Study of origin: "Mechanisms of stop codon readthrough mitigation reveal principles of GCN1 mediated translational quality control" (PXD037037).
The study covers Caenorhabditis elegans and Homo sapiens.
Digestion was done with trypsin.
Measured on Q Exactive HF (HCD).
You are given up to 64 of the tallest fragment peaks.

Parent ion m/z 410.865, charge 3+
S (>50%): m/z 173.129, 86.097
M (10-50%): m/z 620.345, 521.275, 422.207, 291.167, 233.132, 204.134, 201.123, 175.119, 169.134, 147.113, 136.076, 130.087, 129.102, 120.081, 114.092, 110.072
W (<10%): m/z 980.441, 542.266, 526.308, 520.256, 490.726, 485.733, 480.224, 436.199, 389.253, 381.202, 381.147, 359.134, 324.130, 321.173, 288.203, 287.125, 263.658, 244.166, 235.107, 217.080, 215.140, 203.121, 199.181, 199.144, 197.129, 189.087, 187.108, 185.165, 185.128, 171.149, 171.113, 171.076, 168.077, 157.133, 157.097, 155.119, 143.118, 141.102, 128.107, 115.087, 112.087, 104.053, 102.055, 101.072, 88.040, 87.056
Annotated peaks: {"y2 +RI": 288.203, "y3 +T": 389.253, "y4 +H": 526.308, "y4++": 263.658, "y5++ +D": 321.173, "y7++ +DD": 436.199, "y8++ +V": 485.733, "y1-H2O": 114.092, "b2-CH4SO": 197.129, "a2": 233.132, "imm(L/I)": 86.097, "imm(D)": 88.040, "imm(M)": 104.053, "imm(H)": 110.072, "imm(R-NH3)": 112.087}
Assignment: M(ox)IVDDDHTRI
Posterior probability: 0.99
Theoretical neutral mass: 1229.5710 Da
Matched intensity: 24%
From protein: Peptide transporter family 2 (pept-2, Q17758)
Residues: 776-785
Protein's organism: Caenorhabditis elegans
Residues the ladder does not order: M1-I2, R9-I10